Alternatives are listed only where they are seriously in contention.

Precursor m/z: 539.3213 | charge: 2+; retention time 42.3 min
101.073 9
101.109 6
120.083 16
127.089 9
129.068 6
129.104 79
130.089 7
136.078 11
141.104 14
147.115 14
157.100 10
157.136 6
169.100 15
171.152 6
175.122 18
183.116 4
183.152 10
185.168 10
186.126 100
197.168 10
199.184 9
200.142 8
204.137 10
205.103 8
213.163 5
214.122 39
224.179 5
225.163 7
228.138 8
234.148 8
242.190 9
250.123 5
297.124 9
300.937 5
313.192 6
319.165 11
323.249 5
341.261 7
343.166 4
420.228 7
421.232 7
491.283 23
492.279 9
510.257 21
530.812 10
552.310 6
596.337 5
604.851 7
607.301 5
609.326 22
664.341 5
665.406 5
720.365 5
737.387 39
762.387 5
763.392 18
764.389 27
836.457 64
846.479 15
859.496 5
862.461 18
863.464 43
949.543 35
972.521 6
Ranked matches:
1. KLVQVGFMR (confident)
Chemical formula: C49H84N14O11S; Monoisotopic mass: 1076.6165 Da; Mass error: +10.7 ppm; Explained intensity: 30%; Bond coverage: 6 of 8; Neutral mass: 1076.628 Da; Stretches of unproven order: G6-M8
Assignments:
mz,ion
101.073,imm Q
101.109,a1
120.083,imm F
175.122,y1
224.179,b2-H2O
225.163,b2-NH3
242.190,b2
323.249,b3-H2O
341.261,b3
510.257,y4
530.812,precursor-NH3(2+)
609.326,y5
720.365,y6-NH3
737.387,y6
836.457,y7
949.543,y8

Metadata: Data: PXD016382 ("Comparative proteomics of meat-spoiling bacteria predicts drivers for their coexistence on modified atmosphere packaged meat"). The proteins underwent trypsin digestion. Which instrument and fragmentation? Q Exactive HF-X and HCD.